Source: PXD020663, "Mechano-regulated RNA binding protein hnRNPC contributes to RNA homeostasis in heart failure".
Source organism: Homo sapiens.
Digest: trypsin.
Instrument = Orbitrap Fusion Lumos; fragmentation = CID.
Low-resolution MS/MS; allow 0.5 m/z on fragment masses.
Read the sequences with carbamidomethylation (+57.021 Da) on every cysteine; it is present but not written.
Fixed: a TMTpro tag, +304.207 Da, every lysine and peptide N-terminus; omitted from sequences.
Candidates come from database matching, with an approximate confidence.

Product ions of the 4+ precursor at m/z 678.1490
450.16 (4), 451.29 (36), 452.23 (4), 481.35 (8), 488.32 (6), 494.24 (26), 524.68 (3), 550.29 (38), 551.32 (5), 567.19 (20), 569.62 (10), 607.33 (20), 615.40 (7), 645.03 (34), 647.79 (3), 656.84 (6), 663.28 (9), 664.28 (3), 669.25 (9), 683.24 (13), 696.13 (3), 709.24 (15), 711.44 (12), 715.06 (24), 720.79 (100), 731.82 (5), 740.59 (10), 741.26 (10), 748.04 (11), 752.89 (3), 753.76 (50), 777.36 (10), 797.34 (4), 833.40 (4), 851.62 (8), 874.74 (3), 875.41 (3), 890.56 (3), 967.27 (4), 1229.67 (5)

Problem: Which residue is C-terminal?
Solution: Residue: lysine (K).

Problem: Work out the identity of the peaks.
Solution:
451.29	y1
550.29	y2
663.28	y3
777.36	y4
890.56	y5
1229.67	y8
615.40	y8(2+)
452.23	b1
567.19	b2
696.13	b3
833.40	b4
481.35	b5(2+)
524.68	b6(2+)
740.59	b7(2+)
494.24	b7(3+)
569.62	b9(3+)
645.03	b11(3+)
683.24	b12(3+)
720.79	b13(3+)
731.82	b7-H2O(2+)
753.76	b14(3+) or y14(3+)
551.32	y2 isotope
664.28	y3 isotope

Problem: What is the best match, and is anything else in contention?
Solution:
  FDEHQSKPEILNLVK	near certain

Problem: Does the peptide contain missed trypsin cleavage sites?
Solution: No, none.

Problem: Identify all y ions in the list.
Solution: y1, y2, y3, y4, y5 and y8.